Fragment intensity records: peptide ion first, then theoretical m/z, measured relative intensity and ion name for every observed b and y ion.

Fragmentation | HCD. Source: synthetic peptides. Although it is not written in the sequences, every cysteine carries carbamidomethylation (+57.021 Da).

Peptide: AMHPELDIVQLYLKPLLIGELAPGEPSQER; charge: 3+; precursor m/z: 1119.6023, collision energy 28
175.119 [173] <y1>
340.144 [967] <b3>
432.220 [31] <y3>
454.221 [40] <b8++>
503.755 [118] <b9++>
566.239 [71] <b5>
567.784 [188] <b10++>
616.305 [391] <y5>
624.326 [169] <b11++>
679.323 [82] <b6>
705.858 [32] <b12++>
762.400 [34] <b13++>
794.350 [160] <b7>
802.369 [58] <y7>
826.447 [31] <b14++>
853.460 [35] <y16++>
899.422 [1000] <y8>
907.434 [244] <b8>
917.507 [96] <y17++>
931.516 [33] <b16++>
970.459 [424] <y9>
974.049 [34] <y18++>
1006.503 [243] <b9>
1044.600 [32] <b18++>
1083.543 [208] <y10>
1134.561 [285] <b10>
1212.585 [73] <y11>
1229.693 [75] <b22++>
1247.645 [239] <b11>
1269.607 [448] <y12>
1382.691 [240] <y13>
1410.709 [192] <b12>
1495.775 [120] <y14>
1509.332 [132] <y27++>
1523.793 [169] <b13>
1651.888 [39] <b14>
1705.912 [450] <y16>
1834.007 [49] <y17>

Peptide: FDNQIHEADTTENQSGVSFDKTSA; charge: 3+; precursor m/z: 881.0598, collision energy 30
177.087 [331] <y2>
263.103 [146] <b2>
278.135 [91] <y3>
377.146 [82] <b3>
406.230 [289] <y4>
505.204 [232] <b4>
521.257 [320] <y5>
535.731 [65] <b9++>
586.254 [72] <b10++>
618.288 [157] <b5>
636.778 [41] <b11++>
668.325 [305] <y6>
701.299 [80] <b12++>
755.347 [1000] <b6>
755.357 [1000] <y7>
758.321 [158] <b13++>
786.363 [41] <y15++>
854.425 [134] <y8>
865.866 [44] <b15++>
884.390 [240] <b7>
911.447 [498] <y9>
943.911 [27] <b17++>
943.916 [27] <y18++>
955.427 [214] <b8>
998.479 [576] <y10>
1012.446 [45] <y19++>
1070.454 [241] <b9>
1126.537 [61] <y11>
1171.501 [154] <b10>
1240.580 [117] <y12>
1272.549 [97] <b11>
1369.623 [48] <y13>
1401.592 [194] <b12>
1515.635 [98] <b13>

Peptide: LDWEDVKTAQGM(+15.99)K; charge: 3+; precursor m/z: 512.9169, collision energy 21
147.113 [8] <y1>
229.118 [250] <b2>
326.160 [5] <y6++>
351.170 [10] <y3>
390.208 [17] <y7++>
415.198 [20] <b3>
439.742 [156] <y8++>
479.228 [12] <y4>
494.243 [6] <b8++>
497.255 [98] <y9++>
544.240 [16] <b4>
550.265 [9] <y5>
561.777 [156] <y10++>
651.313 [36] <y6>
654.816 [1000] <y11++>
659.267 [50] <b5>
695.819 [2] <b12++>
712.330 [591] <y12++>
758.336 [9] <b6>
779.408 [8] <y7>
878.476 [6] <y8>
993.503 [7] <y9>

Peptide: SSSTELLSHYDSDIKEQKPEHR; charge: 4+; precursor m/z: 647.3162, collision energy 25
175.071 [309] <b2>
175.119 [49] <y1>
269.640 [23] <y4++>
312.178 [33] <y2>
388.888 [24] <y9+++>
397.717 [31] <y6++>
492.194 [24] <b5>
526.286 [28] <y8++>
538.273 [77] <y4>
555.265 [35] <b15+++>
582.828 [83] <y9++>
594.624 [42] <y14+++>
605.278 [55] <b6>
623.634 [124] <y15+++>
661.329 [196] <y16+++>
699.024 [181] <y17+++>
742.038 [234] <y18+++>
775.721 [321] <y19+++>
804.715 [961] <b21+++>
804.731 [961] <y20+++>
805.394 [1000] <b8>
822.902 [38] <y13++>
833.742 [150] <y21+++>
891.432 [41] <y14++>
934.948 [34] <y15++>
991.490 [44] <y16++>

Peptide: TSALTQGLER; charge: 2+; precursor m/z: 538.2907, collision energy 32
175.119 [131] <y1>
189.087 [213] <b2>
260.124 [299] <b3>
304.162 [56] <y2>
352.190 [40] <y6++>
373.208 [63] <b4>
408.732 [20] <y7++>
417.246 [37] <y3>
474.267 [409] <y4>
487.767 [8] <y9++>
602.314 [293] <b6>
602.326 [293] <y5>
659.336 [22] <b7>
703.373 [1000] <y6>
816.457 [406] <y7>
887.495 [383] <y8>
974.527 [47] <y9>

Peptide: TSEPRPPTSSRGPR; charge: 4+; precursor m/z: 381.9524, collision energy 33
175.119 [19] <y1>
189.087 [76] <b2>
272.172 [8] <y2>
318.842 [23] <y9+++>
329.193 [22] <y3>
330.183 [11] <y6++>
370.876 [17] <y10+++>
380.707 [6] <y7++>
383.198 [7] <b7++>
403.227 [1000] <y11+++>
429.233 [48] <y8++>
446.241 [131] <y12+++>
475.252 [635] <y13+++>
477.759 [181] <y9++>
604.336 [21] <y11++>

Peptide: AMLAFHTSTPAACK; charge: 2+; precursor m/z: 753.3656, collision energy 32
147.113 [443] <y1>
203.085 [757] <b2>
307.143 [1000] <y2>
316.169 [881] <b3>
378.181 [394] <y3>
387.206 [435] <b4>
449.218 [83] <y4>
486.732 [372] <y9++>
529.260 [61] <b10++>
534.274 [101] <b5>
546.270 [950] <y5>
560.266 [151] <y10++>
564.779 [22] <b11++>
595.785 [189] <y11++>
600.298 [52] <b12++>
647.318 [196] <y6>
652.327 [266] <y12++>
671.333 [275] <b6>
680.313 [14] <b13++>
717.847 [84] <y13++>
734.350 [412] <y7>
772.381 [198] <b7>
835.398 [728] <y8>
859.413 [80] <b8>
960.461 [203] <b9>
972.457 [646] <y9>
1057.514 [12] <b10>
1119.525 [315] <y10>
1128.551 [154] <b11>
1190.562 [191] <y11>
1199.588 [179] <b12>
1303.646 [83] <y12>
1359.618 [62] <b13>

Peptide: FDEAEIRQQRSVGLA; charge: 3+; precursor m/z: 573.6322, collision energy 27
203.139 [17] <y2>
260.160 [5] <y3>
263.103 [270] <b2>
392.145 [48] <b3>
431.209 [6] <b7++>
463.182 [15] <b4>
507.794 [30] <y9++>
564.336 [140] <y10++>
592.225 [5] <b5>
628.857 [174] <y11++>
664.376 [383] <y12++>
728.897 [1000] <y13++>
730.368 [15] <b12++>
758.879 [153] <b13++>
786.410 [789] <y14++>
815.421 [160] <b14++>

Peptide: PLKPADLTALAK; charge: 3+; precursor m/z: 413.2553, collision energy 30
147.113 [601] <y1>
211.144 [233] <b2>
218.150 [650] <y2>
252.163 [63] <y5++>
254.168 [44] <b5++>
308.705 [16] <y6++>
311.682 [418] <b6++>
331.234 [423] <y3>
339.239 [170] <b3>
368.224 [153] <b7++>
402.271 [646] <y4>
418.747 [101] <b8++>
450.263 [362] <y9++>
454.266 [194] <b9++>
503.319 [1000] <y5>
507.329 [120] <b5>
510.808 [15] <b10++>
514.311 [202] <y10++>
570.853 [18] <y11++>
616.403 [332] <y6>
622.356 [323] <b6>
731.430 [212] <y7>
735.440 [81] <b7>
802.467 [95] <y8>
836.488 [27] <b8>
899.520 [518] <y9>
907.525 [166] <b9>
1020.609 [22] <b10>

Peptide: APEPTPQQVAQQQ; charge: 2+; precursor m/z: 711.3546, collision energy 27
147.076 [567] <y1>
169.097 [36] <b2>
275.135 [525] <y2>
298.140 [173] <b3>
403.194 [190] <y3>
474.231 [192] <y4>
496.240 [431] <b5>
573.299 [78] <y5>
701.358 [39] <y6>
721.352 [160] <b7>
849.410 [339] <b8>
926.469 [262] <y8>
948.479 [1000] <b9>
1019.516 [769] <b10>
1124.569 [71] <y10>
1147.574 [790] <b11>
1275.633 [353] <b12>

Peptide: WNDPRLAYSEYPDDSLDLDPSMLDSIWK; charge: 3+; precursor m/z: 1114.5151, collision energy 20
147.113 [27] <y1>
333.192 [87] <y2>
416.156 [187] <b3>
533.308 [41] <y4>
538.776 [106] <y9++>
616.788 [31] <b10++>
648.335 [57] <y5>
698.320 [76] <b11++>
761.419 [66] <y6>
782.394 [31] <b6>
861.873 [77] <b14++>
905.389 [129] <b15++>
961.931 [139] <b16++>
973.956 [331] <y17++>
979.492 [43] <y8>
1016.495 [69] <b8>
1019.445 [208] <b17++>
1055.488 [88] <y18++>
1075.987 [117] <b18++>
1076.544 [1000] <y9>
1103.527 [49] <b9>
1133.500 [322] <b19++>
1191.571 [317] <y10>
1232.569 [118] <b10>
1304.656 [153] <y11>
1395.633 [235] <b11>
1419.682 [209] <y12>

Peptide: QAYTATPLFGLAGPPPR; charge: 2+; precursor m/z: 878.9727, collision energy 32
175.119 [5] <y1>
200.103 [124] <b2>
272.172 [13] <y2>
363.166 [136] <b3>
369.224 [17] <y3>
464.214 [23] <b4>
466.277 [61] <y4>
523.299 [86] <y5>
535.251 [19] <b5>
561.327 [35] <y11++>
594.336 [66] <y6>
611.851 [8] <y12++>
636.299 [11] <b6>
707.420 [23] <y7>
764.441 [129] <y8>
911.510 [106] <y9>
1024.594 [48] <y10>
1121.647 [1000] <y11>
1222.694 [273] <y12>
1293.731 [168] <y13>
1394.779 [173] <y14>
1557.842 [78] <y15>
1628.880 [9] <y16>